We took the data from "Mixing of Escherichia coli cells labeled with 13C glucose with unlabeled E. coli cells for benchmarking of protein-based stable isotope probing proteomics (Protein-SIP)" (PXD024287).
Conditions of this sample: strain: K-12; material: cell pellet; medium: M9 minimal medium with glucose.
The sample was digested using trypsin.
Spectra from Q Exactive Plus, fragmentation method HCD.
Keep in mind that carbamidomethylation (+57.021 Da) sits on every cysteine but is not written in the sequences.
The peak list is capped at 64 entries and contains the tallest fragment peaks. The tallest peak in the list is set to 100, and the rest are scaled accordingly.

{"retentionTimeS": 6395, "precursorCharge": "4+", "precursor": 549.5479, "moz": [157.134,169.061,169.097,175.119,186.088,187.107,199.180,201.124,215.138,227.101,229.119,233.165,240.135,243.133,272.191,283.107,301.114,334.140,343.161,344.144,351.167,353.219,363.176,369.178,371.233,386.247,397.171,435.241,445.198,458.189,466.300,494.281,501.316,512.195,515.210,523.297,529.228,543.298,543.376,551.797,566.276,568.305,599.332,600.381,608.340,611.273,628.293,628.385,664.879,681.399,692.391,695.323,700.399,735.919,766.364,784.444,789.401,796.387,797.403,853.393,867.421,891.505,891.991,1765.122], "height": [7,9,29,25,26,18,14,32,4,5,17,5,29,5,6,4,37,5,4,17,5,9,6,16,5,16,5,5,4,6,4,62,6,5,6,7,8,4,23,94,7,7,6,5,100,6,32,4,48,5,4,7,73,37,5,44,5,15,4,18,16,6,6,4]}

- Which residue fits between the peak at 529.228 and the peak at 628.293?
  That is a gap of 99.065, so it matches valine (V) (residue mass 99.068).

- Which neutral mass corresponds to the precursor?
  2194.162 Da, found by subtracting 1.00728 from the m/z and multiplying the difference by 4.

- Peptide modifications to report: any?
  No reportable modification.

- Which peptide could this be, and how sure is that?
  - ANDIDVPAALIDSEIDVLRR, probability 99%

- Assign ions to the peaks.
  175.119 -> y1, 543.376 -> y4, 272.191 -> y4(2+), 386.247 -> y6(2+), 494.281 -> y8(2+), 551.797 -> y9(2+), 608.340 -> y10(2+), 664.879 -> y11(2+), 700.399 -> y12(2+), 735.919 -> y13(2+), 784.444 -> y14(2+), 523.297 -> y14(3+), 186.088 -> b2, 301.114 -> b3, 529.228 -> b5, 628.293 -> b6, 796.387 -> b8, 867.421 -> b9, 599.332 -> y10-H2O(2+), 169.061 -> b2-NH3, 283.107 -> b3-H2O, 397.171 -> b4-NH3, 512.195 -> b5-NH3, 611.273 -> b6-NH3, 169.097 -> int(PA), 201.124 -> int(DI-CO), 215.138 -> int(EI-CO), 229.119 -> int(DI), 240.135 -> int(PAA), 243.133 -> int(EI), 343.161 -> int(NDI), 344.144 -> int(DID), 353.219 -> int(PAAL), 458.189 -> int(NDID), 466.300 -> int(PAALI)

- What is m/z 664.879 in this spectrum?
  That's y11(2+) at m/z 664.879, in other words the last 11 residues (LIDSEIDVLRR), charge 2+.